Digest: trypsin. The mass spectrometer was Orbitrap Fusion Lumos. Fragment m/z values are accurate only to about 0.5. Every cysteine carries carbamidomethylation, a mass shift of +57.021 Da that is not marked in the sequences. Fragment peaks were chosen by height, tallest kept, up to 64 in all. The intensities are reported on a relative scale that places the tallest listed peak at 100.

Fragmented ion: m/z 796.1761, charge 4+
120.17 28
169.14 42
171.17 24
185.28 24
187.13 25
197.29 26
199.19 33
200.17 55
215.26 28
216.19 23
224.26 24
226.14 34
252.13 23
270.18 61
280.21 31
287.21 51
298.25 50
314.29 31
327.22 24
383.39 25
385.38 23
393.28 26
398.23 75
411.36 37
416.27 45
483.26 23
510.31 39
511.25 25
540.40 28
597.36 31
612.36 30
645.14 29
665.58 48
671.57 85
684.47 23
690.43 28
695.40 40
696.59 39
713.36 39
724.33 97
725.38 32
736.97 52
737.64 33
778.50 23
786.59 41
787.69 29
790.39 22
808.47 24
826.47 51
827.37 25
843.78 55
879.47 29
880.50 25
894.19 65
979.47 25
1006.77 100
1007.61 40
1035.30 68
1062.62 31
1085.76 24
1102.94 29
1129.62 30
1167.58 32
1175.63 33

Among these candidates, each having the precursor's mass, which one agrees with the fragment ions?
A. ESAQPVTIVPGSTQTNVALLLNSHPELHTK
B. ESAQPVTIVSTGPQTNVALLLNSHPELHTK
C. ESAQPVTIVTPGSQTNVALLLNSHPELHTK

Chosen: B (ESAQPVTIVSTGPQTNVALLLNSHPELHTK). Tally of matched b and y ions: 14 for A, 19 for B and 14 for C.

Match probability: 0.99
Ion assignments: 385.38 y3 +HTK | 314.29 y5++ +EL | 724.33 y6 +P | 1062.62 y9 +NSH | 1175.63 y10 +L | 645.14 y11++ +L | 736.97 y13++ +AL | 843.78 y15++ +NV | 894.19 y16++ +T | 1006.77 y18++ +PQ | 671.57 y18+++ | 1035.30 y19++ +G | 690.43 y19+++ | 1085.76 y20++ +T | 416.27 b4 | 612.36 b6 +PV | 713.36 b7 +T | 826.47 b8 +I | 398.23 b4-H2O | 695.40 b7-H2O | 808.47 b8-H2O | 786.59 y14++ or y22+++ | 725.38 y6 13C | 827.37 b8 13C